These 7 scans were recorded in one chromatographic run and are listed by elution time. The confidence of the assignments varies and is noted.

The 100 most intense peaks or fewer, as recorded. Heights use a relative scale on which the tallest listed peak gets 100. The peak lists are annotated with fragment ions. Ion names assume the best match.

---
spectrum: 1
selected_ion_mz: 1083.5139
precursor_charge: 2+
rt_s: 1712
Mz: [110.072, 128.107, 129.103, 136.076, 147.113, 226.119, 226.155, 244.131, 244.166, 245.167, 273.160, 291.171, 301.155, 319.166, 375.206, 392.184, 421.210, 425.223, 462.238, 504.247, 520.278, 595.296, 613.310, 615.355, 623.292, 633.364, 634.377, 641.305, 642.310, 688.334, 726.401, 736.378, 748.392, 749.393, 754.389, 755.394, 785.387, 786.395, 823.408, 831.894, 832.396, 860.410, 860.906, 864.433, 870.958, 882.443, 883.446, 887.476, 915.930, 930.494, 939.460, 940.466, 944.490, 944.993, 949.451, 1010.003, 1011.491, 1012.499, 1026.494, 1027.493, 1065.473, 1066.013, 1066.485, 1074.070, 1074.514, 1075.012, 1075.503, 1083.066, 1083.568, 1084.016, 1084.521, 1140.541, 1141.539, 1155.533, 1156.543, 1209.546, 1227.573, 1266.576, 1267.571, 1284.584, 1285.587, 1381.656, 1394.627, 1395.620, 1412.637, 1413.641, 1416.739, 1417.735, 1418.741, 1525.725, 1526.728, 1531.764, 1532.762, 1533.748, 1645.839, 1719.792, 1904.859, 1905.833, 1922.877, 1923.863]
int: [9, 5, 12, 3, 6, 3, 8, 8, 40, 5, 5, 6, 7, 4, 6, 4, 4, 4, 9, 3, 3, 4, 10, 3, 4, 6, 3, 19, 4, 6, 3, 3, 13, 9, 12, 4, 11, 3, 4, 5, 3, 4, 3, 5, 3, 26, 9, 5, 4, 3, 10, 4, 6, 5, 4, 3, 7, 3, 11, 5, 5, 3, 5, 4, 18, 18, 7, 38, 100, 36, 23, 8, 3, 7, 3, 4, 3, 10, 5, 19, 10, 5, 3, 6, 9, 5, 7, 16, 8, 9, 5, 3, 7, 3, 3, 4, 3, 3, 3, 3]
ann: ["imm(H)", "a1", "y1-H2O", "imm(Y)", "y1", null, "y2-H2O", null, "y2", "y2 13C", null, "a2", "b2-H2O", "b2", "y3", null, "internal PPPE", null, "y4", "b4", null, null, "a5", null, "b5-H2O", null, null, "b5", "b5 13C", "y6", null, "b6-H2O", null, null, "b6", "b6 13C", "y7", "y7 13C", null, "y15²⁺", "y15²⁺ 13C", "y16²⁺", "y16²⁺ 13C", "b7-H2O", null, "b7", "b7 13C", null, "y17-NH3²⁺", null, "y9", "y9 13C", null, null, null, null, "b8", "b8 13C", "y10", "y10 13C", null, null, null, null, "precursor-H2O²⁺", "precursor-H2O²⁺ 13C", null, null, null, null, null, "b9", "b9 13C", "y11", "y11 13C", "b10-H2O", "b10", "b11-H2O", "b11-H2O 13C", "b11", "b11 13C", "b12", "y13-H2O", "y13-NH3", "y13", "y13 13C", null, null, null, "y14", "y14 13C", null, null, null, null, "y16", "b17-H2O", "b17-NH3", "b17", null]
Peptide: [Acetyl]-LYQGHLQEESGPPPESMPK
Assignment confidence: highly likely
Could also be: none found
Precursor mass error: +1.5 ppm; Explained intensity: 56%; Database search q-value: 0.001; Measured neutral mass: 2165.013 Da

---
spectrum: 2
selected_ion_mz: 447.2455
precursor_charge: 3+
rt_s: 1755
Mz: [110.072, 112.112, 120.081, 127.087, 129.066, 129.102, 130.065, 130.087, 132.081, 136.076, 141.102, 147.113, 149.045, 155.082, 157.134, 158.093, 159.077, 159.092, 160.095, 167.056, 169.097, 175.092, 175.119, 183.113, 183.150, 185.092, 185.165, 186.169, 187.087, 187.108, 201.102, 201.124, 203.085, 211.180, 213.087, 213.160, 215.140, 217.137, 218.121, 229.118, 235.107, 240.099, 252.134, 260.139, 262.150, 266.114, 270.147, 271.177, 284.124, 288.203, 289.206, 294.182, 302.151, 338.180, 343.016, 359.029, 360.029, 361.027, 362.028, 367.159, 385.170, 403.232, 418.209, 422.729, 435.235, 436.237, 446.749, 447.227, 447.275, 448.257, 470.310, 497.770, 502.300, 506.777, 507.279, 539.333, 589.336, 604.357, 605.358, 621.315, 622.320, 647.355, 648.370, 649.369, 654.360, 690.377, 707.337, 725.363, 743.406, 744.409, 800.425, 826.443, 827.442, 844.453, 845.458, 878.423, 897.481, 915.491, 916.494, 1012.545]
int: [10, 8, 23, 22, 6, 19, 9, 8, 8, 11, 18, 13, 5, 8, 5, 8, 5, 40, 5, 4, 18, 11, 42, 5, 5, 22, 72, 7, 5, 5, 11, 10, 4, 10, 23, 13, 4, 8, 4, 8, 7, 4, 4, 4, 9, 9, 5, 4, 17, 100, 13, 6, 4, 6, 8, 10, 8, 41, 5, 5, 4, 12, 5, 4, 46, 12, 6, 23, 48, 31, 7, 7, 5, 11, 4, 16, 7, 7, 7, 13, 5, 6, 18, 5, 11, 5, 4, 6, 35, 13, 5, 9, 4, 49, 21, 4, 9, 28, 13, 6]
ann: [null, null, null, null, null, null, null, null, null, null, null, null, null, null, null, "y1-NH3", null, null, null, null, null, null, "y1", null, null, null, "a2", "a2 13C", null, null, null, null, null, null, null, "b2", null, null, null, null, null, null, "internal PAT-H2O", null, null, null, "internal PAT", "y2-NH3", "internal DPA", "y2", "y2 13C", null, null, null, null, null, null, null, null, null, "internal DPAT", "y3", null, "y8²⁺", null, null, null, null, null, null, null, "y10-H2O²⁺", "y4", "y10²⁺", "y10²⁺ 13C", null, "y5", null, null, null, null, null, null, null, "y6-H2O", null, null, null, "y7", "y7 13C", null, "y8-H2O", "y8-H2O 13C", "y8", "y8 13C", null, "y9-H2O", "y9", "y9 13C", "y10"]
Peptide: VIDPATAT[Dehydrated]SVDLR
Assignment confidence: more likely than not
Could also be: none found
Measured neutral mass: 1338.715 Da

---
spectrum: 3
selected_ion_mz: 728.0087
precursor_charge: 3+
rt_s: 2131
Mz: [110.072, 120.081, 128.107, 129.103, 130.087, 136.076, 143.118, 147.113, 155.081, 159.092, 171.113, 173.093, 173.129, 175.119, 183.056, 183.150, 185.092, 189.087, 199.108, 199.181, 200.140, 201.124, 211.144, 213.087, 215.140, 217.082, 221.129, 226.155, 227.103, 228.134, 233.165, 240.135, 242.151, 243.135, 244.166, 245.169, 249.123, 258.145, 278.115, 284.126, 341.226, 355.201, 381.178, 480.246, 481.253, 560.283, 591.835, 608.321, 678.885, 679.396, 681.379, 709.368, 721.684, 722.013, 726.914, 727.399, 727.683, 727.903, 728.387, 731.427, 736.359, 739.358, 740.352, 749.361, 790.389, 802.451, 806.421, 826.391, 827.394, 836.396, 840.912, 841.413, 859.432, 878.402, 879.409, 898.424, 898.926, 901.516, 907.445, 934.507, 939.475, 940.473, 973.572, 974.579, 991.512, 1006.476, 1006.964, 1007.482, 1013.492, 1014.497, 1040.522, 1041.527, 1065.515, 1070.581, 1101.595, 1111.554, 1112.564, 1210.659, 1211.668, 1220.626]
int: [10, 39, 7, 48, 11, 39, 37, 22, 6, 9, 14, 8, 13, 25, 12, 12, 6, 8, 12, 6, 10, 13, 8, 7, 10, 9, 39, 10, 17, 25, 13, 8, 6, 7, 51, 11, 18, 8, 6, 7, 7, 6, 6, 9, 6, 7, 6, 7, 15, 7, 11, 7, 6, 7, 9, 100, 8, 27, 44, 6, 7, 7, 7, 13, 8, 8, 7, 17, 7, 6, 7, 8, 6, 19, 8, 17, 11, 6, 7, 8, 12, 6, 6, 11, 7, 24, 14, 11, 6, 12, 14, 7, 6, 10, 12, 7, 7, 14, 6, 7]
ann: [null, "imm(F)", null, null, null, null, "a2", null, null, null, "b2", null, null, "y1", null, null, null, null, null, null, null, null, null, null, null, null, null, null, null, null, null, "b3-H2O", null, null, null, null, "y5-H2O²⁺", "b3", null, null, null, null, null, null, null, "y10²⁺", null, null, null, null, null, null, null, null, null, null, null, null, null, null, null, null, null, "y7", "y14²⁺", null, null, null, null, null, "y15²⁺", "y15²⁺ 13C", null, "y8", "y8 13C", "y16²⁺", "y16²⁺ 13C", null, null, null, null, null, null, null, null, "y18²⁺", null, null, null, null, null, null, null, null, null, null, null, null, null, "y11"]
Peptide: GLSEDTTEETLKESFD[Dehydrated]GSVR
Assignment confidence: less likely
Could also be: GLSEDTTEETLKESFDGS[Dehydrated]VR (less likely); GLSEDTTEETLKES[Dehydrated]FDGSVR (less likely)
Measured neutral mass: 2181.004 Da

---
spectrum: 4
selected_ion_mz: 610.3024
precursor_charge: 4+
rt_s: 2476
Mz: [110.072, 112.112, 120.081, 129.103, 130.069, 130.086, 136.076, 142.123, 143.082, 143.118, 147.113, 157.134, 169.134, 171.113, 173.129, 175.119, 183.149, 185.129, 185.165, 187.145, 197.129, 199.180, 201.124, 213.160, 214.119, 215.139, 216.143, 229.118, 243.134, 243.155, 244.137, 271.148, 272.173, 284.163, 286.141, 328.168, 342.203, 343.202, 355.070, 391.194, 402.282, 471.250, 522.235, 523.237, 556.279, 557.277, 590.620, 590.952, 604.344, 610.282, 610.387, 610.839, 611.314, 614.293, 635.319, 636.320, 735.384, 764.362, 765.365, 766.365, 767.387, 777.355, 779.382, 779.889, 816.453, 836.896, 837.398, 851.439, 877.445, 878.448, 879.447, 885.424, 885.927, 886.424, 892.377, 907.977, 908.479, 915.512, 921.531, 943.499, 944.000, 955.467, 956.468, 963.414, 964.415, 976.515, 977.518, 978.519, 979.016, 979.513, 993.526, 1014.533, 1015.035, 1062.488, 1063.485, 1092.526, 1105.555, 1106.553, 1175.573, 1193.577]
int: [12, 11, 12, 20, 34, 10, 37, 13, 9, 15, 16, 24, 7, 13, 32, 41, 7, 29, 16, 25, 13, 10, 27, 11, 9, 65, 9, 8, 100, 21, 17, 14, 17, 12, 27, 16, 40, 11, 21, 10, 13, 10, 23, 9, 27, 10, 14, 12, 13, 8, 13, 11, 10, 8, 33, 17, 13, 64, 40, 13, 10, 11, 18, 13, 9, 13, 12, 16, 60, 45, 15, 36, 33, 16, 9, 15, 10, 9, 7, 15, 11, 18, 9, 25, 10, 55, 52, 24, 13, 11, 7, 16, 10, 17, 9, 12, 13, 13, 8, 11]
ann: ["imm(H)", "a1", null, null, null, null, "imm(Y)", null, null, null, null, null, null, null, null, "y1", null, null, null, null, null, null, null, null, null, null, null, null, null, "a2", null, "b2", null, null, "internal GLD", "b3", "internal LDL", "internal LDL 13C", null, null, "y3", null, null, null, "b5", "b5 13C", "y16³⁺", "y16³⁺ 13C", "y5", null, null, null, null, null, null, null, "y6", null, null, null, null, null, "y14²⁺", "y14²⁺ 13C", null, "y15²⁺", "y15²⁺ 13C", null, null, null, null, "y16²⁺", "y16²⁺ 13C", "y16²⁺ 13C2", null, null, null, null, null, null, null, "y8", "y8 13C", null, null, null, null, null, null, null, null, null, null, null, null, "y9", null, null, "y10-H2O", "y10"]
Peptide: [Delta:H(2)C(2)]-IMGLDLPDGGHLTHGYMSDVKR
Assignment confidence: highly likely
Could also be: none found
Precursor mass error: -3.2 ppm; Explained intensity: 28%; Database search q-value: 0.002; Measured neutral mass: 2437.180 Da

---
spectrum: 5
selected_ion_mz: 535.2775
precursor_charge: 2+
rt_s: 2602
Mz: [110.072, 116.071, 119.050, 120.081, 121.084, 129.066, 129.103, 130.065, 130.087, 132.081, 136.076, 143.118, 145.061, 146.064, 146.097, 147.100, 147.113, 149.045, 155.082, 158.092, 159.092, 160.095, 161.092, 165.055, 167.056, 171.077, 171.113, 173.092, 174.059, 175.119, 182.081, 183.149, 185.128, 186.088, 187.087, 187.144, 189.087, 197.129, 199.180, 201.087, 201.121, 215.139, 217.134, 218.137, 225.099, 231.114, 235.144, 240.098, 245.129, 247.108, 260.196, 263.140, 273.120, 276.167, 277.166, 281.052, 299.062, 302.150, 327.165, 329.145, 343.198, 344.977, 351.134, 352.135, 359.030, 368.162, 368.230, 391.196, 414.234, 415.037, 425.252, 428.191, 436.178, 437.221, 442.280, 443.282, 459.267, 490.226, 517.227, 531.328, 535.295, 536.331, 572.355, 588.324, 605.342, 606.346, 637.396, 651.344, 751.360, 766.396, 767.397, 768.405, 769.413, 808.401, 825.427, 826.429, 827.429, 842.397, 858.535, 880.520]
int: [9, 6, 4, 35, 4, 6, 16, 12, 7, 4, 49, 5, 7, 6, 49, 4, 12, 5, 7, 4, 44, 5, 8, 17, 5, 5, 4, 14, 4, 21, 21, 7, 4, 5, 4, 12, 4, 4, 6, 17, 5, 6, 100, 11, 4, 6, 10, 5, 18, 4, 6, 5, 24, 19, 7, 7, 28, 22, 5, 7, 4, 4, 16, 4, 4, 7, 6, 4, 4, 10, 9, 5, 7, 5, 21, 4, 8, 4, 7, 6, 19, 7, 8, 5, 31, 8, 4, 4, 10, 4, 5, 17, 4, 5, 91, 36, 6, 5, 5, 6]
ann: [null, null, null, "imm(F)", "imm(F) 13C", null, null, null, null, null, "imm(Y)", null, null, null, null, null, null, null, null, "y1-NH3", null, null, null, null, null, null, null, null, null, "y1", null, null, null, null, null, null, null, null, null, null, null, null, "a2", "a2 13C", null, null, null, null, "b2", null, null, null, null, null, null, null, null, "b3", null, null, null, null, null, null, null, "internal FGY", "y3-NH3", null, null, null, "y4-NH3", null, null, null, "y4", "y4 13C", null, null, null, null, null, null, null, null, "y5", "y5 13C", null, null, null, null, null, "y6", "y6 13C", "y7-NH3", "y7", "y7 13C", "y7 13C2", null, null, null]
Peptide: [Delta:H(2)C(2)]-AFGYYGPLR
Assignment confidence: highly likely
Could also be: none found
Precursor mass error: +1.1 ppm; Explained intensity: 43%; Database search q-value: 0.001; Measured neutral mass: 1068.540 Da

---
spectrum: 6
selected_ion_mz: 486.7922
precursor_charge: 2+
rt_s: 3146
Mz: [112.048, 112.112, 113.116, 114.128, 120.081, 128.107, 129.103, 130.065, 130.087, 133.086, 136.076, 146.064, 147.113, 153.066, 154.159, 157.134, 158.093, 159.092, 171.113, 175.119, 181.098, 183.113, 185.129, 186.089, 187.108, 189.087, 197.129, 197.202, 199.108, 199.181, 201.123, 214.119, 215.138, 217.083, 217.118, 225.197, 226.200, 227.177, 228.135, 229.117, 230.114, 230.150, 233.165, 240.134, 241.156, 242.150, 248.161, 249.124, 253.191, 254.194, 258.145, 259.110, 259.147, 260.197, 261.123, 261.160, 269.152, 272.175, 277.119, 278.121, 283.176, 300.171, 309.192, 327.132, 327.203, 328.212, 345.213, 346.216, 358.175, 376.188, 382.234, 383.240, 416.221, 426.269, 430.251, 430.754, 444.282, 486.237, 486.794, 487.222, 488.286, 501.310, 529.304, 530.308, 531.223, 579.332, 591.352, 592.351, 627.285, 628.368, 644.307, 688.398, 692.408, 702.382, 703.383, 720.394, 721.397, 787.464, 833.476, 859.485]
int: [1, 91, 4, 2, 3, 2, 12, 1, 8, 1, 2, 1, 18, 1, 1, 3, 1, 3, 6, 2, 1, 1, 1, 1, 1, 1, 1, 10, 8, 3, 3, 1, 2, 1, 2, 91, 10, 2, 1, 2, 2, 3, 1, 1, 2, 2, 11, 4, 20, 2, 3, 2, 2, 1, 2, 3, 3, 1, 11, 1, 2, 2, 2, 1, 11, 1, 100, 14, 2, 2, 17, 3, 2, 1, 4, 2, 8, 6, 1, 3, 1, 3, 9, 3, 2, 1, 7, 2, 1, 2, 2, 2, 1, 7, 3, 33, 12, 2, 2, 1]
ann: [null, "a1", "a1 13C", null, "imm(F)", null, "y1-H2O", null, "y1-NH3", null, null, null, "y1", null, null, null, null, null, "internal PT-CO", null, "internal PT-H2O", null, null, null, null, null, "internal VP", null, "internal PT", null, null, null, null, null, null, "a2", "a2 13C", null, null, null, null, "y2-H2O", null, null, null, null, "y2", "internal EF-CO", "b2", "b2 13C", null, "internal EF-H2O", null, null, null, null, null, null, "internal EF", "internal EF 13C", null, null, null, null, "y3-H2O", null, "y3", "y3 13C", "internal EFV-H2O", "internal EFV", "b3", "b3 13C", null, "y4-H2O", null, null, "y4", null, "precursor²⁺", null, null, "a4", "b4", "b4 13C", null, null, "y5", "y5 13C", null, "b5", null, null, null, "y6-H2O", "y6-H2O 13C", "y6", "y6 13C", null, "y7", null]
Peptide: [Delta:H(2)C(2)]-IIEFVPTK
Assignment confidence: highly likely
Could also be: none found
Precursor mass error: +0.7 ppm; Explained intensity: 82%; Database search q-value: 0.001; Measured neutral mass: 971.570 Da

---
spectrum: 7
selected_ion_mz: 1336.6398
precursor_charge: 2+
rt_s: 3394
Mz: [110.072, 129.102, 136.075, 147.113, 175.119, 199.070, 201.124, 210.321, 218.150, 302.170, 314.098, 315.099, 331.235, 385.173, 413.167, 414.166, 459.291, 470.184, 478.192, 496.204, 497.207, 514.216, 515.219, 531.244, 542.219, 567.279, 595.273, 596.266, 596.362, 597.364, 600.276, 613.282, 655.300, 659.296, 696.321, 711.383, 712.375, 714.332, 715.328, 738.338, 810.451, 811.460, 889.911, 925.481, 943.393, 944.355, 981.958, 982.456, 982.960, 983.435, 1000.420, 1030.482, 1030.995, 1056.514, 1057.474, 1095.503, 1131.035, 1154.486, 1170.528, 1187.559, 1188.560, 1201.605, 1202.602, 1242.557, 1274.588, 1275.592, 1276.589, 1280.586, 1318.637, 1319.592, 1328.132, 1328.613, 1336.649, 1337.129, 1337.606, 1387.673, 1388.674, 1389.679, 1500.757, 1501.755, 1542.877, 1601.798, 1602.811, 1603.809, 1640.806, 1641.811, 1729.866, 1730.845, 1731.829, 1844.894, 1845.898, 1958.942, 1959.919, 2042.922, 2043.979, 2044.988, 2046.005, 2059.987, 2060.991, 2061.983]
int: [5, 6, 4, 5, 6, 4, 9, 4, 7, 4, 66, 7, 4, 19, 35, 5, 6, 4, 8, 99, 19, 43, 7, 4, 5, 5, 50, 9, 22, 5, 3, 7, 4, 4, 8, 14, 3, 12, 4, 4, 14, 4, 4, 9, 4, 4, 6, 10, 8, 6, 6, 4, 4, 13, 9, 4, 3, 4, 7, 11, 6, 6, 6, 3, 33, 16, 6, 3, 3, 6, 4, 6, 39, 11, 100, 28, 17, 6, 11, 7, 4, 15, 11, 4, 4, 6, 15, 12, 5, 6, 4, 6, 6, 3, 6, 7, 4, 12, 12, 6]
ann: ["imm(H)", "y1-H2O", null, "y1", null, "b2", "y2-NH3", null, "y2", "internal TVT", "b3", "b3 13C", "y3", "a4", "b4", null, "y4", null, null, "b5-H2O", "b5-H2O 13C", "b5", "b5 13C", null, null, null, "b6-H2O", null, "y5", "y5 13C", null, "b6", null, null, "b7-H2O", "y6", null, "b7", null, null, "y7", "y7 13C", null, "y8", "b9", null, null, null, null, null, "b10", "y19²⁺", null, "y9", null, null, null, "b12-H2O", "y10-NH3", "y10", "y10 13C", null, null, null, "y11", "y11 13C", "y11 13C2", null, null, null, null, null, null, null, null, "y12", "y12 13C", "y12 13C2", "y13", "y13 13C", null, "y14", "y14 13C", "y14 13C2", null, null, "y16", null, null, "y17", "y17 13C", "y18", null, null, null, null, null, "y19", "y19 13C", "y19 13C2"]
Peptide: [Delta:H(2)C(2)]-DGDVTVTNDGATILSMMDVDHQIAK
Assignment confidence: highly likely
Could also be: none found
Precursor mass error: +6.8 ppm; Explained intensity: 67%; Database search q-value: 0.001; Measured neutral mass: 2671.265 Da

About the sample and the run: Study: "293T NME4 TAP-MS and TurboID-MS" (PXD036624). The sample is from Homo sapiens. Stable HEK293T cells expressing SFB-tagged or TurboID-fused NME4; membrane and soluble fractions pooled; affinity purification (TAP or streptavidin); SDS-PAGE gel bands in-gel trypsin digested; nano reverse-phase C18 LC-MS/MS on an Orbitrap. Recorded for this sample: strain: HEK293T; material: cells; treatment: bait: NME4. Protease used: trypsin. Instrument and fragmentation method: Q Exactive HF, HCD.